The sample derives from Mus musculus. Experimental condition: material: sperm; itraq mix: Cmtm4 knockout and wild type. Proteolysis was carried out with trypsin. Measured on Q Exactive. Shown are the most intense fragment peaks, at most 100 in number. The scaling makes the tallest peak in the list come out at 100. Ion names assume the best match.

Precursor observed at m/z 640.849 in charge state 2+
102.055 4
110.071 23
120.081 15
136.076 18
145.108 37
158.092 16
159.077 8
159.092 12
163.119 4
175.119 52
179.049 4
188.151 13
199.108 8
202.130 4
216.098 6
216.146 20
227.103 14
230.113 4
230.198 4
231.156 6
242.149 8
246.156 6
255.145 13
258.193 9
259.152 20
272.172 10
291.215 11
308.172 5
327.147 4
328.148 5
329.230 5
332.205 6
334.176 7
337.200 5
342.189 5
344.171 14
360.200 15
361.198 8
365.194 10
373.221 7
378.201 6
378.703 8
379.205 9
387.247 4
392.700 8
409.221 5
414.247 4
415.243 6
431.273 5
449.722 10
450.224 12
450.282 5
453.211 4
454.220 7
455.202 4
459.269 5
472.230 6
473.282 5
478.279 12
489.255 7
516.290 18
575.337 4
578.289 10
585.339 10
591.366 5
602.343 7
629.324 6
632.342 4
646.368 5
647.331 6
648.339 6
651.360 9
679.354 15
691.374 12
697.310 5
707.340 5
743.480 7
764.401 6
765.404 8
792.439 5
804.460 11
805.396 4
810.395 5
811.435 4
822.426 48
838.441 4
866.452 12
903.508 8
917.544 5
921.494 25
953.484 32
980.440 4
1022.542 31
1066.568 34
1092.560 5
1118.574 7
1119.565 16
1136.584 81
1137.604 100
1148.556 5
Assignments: 175.119 = y1 +R; 361.198 = y2 +W; 489.255 = y3 +Q; 602.343 = y4 +L; 765.404 = y5 +Y; 822.426 = y6 +G; 921.494 = y7 +V; 1022.542 = y8 +T; 259.152 = b1 +(+144.10)-N; 360.200 = b2 +T; 459.269 = b3 +V; 516.290 = b4 +G; 679.354 = b5 +Y; 792.439 = b6 +L; 158.092 = y1-NH3; 344.171 = y2-NH3; 472.230 = y3-NH3; 805.396 = y6-NH3; 342.189 = b2-H2O; 231.156 = a1; 332.205 = a2; 431.273 = a3; 651.360 = a5; 334.176 = int. GYL; 136.076 = Imm-Y; 159.092 = Imm-W; 145.108 = whole tag
Peptide matches:
  (+144.10)-NTVGYLQWR (very strong, 99%)
Molecular formula: C56[13C]3H89N16[15N]O15; Share of listed intensity explained: 35%; Bond coverage: 8 of 8; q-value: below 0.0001; Protein: DnaJ homolog subfamily C member 11 (Dnajc11, Q5U458); Protein positions: 265-273; Taxon: Mus musculus; Neutral mass: 1279.683 Da